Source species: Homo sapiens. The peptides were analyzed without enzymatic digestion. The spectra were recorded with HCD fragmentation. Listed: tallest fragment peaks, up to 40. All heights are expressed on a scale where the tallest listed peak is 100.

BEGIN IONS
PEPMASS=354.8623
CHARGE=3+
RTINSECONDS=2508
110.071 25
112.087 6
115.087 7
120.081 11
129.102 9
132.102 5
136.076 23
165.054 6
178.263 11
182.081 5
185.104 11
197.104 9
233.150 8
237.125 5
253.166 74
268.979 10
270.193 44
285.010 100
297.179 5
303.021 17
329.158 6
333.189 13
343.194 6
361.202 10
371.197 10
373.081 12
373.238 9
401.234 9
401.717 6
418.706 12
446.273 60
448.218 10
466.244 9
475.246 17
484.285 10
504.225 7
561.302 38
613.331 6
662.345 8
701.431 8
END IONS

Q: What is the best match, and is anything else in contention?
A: IRMTDGRTL
Chance of being right: 99%

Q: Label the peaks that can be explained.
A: b2-NH3 253.166 | y4 446.273 | b2 270.193 | y5 561.302 | y8^2 475.246 | a3 373.238 | b3 401.234 | b8^2 466.244 | y6 662.345 | y2 233.150 | internal RMTD 504.225 | b6-NH3^2 329.158 | imm R-NH3 112.087 | y1 132.102

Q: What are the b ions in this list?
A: b2, b3 and b8.

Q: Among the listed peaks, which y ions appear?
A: y1, y2, y4, y5, y6 and y8.